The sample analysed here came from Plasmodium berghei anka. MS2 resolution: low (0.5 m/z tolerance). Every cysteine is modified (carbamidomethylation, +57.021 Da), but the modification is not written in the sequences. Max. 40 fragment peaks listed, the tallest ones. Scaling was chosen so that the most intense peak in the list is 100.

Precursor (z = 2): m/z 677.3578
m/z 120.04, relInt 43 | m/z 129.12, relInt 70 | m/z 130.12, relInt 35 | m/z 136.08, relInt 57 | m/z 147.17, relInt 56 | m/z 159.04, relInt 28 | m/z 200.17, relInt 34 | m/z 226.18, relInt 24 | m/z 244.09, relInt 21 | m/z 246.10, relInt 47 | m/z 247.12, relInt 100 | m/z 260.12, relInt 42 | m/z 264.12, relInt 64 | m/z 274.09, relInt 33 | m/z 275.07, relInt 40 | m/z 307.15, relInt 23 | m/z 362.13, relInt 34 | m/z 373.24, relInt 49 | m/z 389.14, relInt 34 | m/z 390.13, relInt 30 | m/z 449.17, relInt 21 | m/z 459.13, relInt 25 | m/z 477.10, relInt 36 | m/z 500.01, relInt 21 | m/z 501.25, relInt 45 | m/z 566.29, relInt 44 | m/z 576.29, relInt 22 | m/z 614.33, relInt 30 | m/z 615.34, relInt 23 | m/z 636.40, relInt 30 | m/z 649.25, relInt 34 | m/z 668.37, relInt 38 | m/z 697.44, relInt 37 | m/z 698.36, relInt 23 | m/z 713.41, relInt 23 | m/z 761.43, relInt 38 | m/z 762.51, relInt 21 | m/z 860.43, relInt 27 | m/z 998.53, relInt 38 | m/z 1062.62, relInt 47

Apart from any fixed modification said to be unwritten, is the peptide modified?
Yes, record oxidation on M6.

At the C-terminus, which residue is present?
K (lysine).

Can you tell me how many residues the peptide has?
11 residues in total.

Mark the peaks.
129.12 y1-H2O
264.12 a2
136.08 imm(Y)
147.17 y1
373.24 y3
1062.62 y9
501.25 y4
260.12 y2
275.07 b2-NH3
668.37 precursor-H2O^2+
761.43 y6
477.10 b4-NH3
362.13 b3-NH3
274.09 b2-H2O
614.33 y5
860.43 y7
576.29 b5-NH3
762.51 y6 iso1

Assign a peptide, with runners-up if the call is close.
QYSDVM[+15.9949]IQLLK (99%)

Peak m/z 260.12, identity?
The ion y2 accounts for m/z 260.12: the last 2 residues (LK), charge 1+.

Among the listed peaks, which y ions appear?
y1, y2, y3, y4, y5, y6, y7 and y9.